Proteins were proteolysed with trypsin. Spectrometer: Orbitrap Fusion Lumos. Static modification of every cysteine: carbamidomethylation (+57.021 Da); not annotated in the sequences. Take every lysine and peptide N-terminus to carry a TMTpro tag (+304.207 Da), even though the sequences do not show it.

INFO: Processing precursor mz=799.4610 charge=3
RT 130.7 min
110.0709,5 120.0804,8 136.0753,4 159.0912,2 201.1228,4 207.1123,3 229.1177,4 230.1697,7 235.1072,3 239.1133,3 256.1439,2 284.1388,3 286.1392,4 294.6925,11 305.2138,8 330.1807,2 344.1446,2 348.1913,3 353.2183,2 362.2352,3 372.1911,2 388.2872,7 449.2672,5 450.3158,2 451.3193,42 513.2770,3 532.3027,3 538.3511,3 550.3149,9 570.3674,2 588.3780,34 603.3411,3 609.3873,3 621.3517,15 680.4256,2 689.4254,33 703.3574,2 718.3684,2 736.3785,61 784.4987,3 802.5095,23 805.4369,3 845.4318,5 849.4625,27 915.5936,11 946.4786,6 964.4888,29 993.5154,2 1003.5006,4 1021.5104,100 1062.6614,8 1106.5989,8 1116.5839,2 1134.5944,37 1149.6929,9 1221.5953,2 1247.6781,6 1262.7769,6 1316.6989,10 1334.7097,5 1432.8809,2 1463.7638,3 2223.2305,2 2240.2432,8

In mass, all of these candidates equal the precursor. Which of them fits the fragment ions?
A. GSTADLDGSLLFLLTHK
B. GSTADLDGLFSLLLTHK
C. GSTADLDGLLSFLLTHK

Option C. Counting the matched b and y ions gives 17 for A, 17 for B and 21 for C.

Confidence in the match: almost certain
Peaks accounted for:
mz,ion
110.0709,Imm-H
120.0804,Imm-F
201.1228,int. LS
207.1123,int. SF-CO
229.1177,int. DL
235.1072,int. SF
239.1133,int. TH
286.1392,int. LDG
294.6925,y2 2+
305.2138,cleaved tag
330.1807,int. LSF-H2O
344.1446,int. DLD
348.1913,int. LSF
362.2352,b1
449.2672,b2
451.3193,y1
532.3027,b3-H2O
550.3149,b3
570.3674,y2-H2O
588.3780,y2
603.3411,b4-H2O
621.3517,b4
689.4254,y3
718.3684,b5-H2O
736.3785,b5
784.4987,y4-H2O
802.5095,y4
849.4625,b6
915.5936,y5
946.4786,b7-H2O
964.4888,b7
993.5154,a8
1003.5006,b8-H2O
1021.5104,b8
1062.6614,y6
1106.5989,a9
1116.5839,b9-H2O
1134.5944,b9
1149.6929,y7
1247.6781,b10
1262.7769,y8
1316.6989,b11-H2O
1334.7097,b11
1432.8809,y10
1463.7638,b12-H2O